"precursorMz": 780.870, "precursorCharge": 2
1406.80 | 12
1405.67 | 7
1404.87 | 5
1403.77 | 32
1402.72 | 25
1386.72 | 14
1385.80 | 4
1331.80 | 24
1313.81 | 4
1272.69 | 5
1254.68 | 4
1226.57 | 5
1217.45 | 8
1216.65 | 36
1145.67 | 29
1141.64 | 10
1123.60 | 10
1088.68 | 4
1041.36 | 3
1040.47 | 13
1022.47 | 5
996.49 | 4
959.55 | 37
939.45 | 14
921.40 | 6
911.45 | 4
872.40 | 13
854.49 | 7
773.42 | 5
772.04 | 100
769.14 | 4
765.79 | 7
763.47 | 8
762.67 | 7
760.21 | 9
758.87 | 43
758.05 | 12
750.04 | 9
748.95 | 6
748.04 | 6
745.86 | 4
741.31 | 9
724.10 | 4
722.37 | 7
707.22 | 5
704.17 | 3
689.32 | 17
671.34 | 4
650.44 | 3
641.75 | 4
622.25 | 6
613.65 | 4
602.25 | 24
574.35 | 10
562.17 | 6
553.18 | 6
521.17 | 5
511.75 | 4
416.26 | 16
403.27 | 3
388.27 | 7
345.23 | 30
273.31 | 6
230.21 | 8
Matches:
1. (tmt)-DAWSSYTTMNR	almost certain
Modifications: a TMT 6/10/11-plex tag on the N-terminus
Formula: C64[13C]4H102N17[15N]O22S
Calculated monoisotopic mass: 1559.7241 Da
Cleavages seen: 9 of 10
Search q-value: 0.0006
From protein: Phospholipase B-like (PAPYR_2975, A0ABQ8UNI6)
Residues: 235-245
Protein's organism: Paratrimastix pyriformis
Neutral mass: 1559.725 Da
Cleavage: one end was not made by the enzyme
Peak identities:
345.23  b1
388.27  a2
403.27  y3-NH3
416.26  b2
521.17  y4
574.35  a3
602.25  b3
622.25  y5
671.34  b4-H2O
689.32  b4
772.04  precursor-H2O++
854.49  y7-H2O
872.40  y7
911.45  a6
921.40  b6-H2O
939.45  b6
959.55  y8
1022.47  b7-H2O
1040.47  b7
1041.36  b7 isotope
1123.60  b8-H2O
1141.64  b8
1145.67  y9
1216.65  y10
1217.45  y10 isotope
1254.68  b9-H2O
1272.69  b9
1386.72  b10

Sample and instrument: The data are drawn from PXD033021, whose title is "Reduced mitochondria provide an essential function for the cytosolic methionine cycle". Derived from Paratrimastix pyriformis. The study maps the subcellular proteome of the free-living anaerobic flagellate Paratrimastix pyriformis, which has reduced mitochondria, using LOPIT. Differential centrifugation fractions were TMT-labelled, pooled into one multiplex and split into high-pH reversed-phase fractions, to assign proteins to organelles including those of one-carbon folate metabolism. Proteins were proteolysed with trypsin. Acquisition details: instrument Orbitrap Fusion, fragmentation CID. MS2 resolution: low (0.5 m/z tolerance).